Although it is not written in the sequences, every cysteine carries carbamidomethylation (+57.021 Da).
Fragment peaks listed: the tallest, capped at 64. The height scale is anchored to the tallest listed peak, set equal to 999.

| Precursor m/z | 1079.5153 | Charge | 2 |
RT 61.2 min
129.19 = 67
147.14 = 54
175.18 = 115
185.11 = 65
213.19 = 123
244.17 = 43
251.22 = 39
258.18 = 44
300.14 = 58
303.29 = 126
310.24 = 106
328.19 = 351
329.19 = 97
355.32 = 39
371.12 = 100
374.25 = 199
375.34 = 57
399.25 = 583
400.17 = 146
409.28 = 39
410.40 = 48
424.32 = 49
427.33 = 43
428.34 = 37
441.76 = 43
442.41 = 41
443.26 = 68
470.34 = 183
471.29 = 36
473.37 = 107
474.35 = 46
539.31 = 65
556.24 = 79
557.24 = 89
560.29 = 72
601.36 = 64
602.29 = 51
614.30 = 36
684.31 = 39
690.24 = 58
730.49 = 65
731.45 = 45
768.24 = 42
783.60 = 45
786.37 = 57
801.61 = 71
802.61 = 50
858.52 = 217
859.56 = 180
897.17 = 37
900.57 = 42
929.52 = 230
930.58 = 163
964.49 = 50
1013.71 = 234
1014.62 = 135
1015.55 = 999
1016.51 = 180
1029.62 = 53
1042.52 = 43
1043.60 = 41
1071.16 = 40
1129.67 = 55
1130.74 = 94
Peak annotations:
129.19,y1-H2O
147.14,y1
185.11,a2
213.19,b2
300.14,a3
303.29,y3
310.24,b3-H2O
328.19,b3
371.12,a4
374.25,y4
375.34,y4 isotope
399.25,b4
400.17,b4 isotope
470.34,b5
471.29,b5 isotope
473.37,y5
474.35,y5 isotope
539.31,b6-H2O
557.24,b6
601.36,y6
730.49,y7
786.37,b8
858.52,y9
900.57,b9
929.52,y10
930.58,y10 isotope
1029.62,b10
1129.67,y12
Peptide: [Delta:H(2)C(2)]-VSDAASNDNESLAGAEQVAGVK
Reliability: 0.90
Modifications: an acetaldehyde adduct on the N-terminus; Matched intensity: 51%; Bond coverage: 16 of 21; Measured neutral mass: 2157.016 Da

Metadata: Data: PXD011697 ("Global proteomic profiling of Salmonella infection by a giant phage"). Recorded for this sample: organism: Salmonella enterica serovar Typhimurium; material: cells; medium: M9CA medium with glucose. Peptides were generated by digestion with trypsin. Instrument = Orbitrap Fusion Lumos. Fragment tolerance: 0.5 m/z.